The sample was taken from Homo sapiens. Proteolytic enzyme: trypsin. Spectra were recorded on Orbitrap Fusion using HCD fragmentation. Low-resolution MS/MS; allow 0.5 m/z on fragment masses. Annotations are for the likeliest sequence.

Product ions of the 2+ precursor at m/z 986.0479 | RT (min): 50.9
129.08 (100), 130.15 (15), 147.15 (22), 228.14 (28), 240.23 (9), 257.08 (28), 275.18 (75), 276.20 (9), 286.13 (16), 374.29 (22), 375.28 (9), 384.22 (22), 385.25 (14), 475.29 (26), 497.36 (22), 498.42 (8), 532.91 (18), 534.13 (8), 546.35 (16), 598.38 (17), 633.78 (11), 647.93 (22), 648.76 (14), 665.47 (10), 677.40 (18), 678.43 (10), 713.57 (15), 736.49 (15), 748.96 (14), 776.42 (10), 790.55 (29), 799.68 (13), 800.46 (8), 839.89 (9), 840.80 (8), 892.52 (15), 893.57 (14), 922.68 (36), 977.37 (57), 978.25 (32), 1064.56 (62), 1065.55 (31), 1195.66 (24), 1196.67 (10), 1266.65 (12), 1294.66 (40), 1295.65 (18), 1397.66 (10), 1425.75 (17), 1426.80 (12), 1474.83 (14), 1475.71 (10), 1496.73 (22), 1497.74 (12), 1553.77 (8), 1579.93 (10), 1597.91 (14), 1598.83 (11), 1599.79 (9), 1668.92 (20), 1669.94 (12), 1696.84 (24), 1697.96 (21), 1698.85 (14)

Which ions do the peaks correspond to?
147.15	y1 +K
275.18	y2 +K
374.29	y3 +V
475.29	y4 +T
546.35	y5 +A
677.40	y6 +M
1474.83	y15
228.14	b2 +LN
384.22	b3 +R
497.36	b4 +L
665.47	b6 +PA
736.49	b7 +A
892.52	b9 +GV
1064.56	b11 +GD
532.91	b11^2+
1195.66	b12 +M
598.38	b12^2+
1294.66	b13 +V
647.93	b13^2+
1425.75	b14 +M
713.57	b14^2+
1496.73	b15 +A
748.96	b15^2+
1597.91	b16 +T
1696.84	b17 +V
129.08	y1-H2O
1266.65	a13
1668.92	a17
776.42	y7 or b8-NH3
977.37	parent-H2O^2+
498.42	b4 13C
678.43	y6 13C
1065.55	b11 13C
1196.67	b12 13C
1295.65	b13 13C
1426.80	b14 13C
1475.71	y15 13C
1497.74	b15 13C
1598.83	b16 13C
1697.96	b17 13C

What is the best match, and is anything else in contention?
LNRLPAAGVGDMVMATVKK
Posterior probability: 99%

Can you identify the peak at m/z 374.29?
The ion observed at m/z 374.29 is y3. It represents the last 3 residues (VKK), charge 1+.

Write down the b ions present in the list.
b2, b3, b4, b6, b7, b9, b11, b12, b13, b14, b15, b16 and b17.